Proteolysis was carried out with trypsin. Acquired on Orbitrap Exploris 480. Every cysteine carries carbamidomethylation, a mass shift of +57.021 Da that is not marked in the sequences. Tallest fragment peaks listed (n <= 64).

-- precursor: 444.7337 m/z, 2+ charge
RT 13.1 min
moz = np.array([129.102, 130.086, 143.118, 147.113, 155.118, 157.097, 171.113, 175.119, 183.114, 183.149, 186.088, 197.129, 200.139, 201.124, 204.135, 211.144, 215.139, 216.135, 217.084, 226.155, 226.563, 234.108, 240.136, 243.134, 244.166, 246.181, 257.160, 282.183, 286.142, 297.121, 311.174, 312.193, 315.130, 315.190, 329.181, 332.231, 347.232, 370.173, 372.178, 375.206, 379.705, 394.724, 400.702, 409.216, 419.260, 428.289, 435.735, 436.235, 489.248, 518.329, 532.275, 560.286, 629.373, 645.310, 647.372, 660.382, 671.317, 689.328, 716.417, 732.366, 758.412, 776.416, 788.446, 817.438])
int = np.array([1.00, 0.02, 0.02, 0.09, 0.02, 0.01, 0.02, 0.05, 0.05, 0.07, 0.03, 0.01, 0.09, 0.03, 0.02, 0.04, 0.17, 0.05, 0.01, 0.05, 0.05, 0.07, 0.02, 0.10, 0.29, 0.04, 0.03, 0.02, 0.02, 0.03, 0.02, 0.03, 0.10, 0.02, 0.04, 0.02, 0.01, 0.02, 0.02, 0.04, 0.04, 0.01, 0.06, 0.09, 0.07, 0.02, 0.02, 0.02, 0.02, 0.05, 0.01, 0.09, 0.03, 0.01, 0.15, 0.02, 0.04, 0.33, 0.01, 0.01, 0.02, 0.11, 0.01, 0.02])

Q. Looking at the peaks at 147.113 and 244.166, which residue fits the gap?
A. The gap amounts to 97.053; the matching residue is proline (P) at residue mass 97.053.

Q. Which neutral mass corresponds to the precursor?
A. 887.453 Da [(m/z − 1.00728) × 2].

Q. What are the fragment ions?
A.
y1 +K: 147.11
y2 +P: 244.17
y3 +M: 375.21
y4 +N: 489.25
y5 +A: 560.29
y6 +E: 689.33
y7²⁺ +K: 409.22
b2 +AK: 200.14
b3 +E: 329.18
y1-H2O: 129.10
y1-NH3: 130.09
y2-H2O: 226.16
y6-H2O: 671.32
y7-NH3²⁺: 400.70
b2-NH3: 183.11
b3-H2O: 311.17
int. EAN-H2O: 297.12
int. EAN: 315.13

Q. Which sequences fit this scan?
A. AKEANMPK
Assignment confidence: near certain, 99%
Likely interfering peptide: LEEVSKGK [z=2] - y2 204.14, b2 243.13, y3 332.23, b3 372.18, y4 419.26, y5 518.33, y6 647.37, y7 776.42